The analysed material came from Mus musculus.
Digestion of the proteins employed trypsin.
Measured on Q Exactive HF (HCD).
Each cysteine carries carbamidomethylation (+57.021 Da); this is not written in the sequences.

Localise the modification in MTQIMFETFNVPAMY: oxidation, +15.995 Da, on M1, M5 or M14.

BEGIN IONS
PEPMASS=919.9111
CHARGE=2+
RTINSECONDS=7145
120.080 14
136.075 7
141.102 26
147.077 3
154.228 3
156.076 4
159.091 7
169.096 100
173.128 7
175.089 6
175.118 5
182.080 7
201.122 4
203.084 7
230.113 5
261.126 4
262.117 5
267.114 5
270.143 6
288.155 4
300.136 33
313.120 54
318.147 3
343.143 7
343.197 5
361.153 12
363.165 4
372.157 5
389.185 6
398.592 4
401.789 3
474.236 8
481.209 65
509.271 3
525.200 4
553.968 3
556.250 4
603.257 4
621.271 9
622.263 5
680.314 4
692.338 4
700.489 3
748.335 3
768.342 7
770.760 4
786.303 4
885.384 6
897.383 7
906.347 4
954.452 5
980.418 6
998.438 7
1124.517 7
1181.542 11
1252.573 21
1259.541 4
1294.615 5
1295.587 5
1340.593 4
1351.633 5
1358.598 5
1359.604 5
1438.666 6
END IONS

b3 at 361.153 and b4 at 474.236 will fit M5 but will not fit M1. Take y2 at 313.120, y4 at 481.209 and b5 at 621.271: this evidence fits M5 and not M14. The modification lies on M5, hence MTQIM[Oxidation]FETFNVPAMY.

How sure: very strong
Peak labels:
F immonium: 120.08
Y immonium: 136.08
y1: 182.08
int. PAM: 300.14
y2: 313.12
b3-H2O: 343.14
int. TQI: 343.20
b3: 361.15
int. TFN: 363.17
int. QIM[Oxidation]: 389.19
b4: 474.24
y4: 481.21
int. M[Oxidation]FET: 525.20
b5-H2O: 603.26
b5: 621.27
b6: 768.34
b7: 897.38
b8-H2O: 980.42
b8: 998.44
b10: 1259.54
b11-CH4SO: 1294.62
b11-H2O: 1340.59
b11: 1358.60
b11 iso1: 1359.60